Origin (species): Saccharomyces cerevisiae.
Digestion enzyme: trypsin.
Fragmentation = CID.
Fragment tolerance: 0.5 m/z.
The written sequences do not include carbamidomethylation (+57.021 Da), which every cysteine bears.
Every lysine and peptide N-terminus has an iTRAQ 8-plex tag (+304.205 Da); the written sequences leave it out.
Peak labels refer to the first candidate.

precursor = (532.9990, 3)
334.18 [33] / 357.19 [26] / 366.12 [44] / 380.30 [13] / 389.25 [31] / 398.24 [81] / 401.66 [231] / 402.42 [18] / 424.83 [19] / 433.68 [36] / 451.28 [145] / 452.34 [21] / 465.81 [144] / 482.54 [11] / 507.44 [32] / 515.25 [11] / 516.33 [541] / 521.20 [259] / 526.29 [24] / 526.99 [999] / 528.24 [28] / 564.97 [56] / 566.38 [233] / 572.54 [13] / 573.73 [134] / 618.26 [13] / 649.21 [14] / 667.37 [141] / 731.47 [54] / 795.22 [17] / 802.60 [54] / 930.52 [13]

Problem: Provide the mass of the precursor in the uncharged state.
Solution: Result 1595.975 Da; calc: (m/z − 1.00728) × 3.

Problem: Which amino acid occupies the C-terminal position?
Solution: K = lysine.

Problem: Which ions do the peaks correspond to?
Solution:
y1 +K 451.28
y2 +D 566.38
y3 +T 667.37
y3(2+) 334.18
y4(2+) +Q 398.24
y5(2+) +A 433.68
b4 731.47
b4(2+) 366.12
b5 +A 802.60
b5(2+) 401.66
b6(2+) +Q 465.81
b7(2+) +T 516.33
b8(2+) +D 573.73
y4-H2O(2+) 389.25
b4-H2O(2+) 357.19
b7-H2O(2+) 507.44
b8-H2O(2+) 564.97
parent-H2O(3+) 526.99
y1 13C 452.34

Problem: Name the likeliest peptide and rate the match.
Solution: LVTLAQTDK, almost certain, 99%

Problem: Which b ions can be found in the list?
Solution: b4, b5, b6, b7 and b8.

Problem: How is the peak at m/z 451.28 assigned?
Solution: m/z 451.28 is labelled y1, which refers to the last residue (K), charge 1+.

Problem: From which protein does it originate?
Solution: Ribosome assembly factor MRT4 (MRT4, P33201), residues 9 to 17.

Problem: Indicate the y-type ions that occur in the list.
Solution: y1, y2, y3, y4 and y5.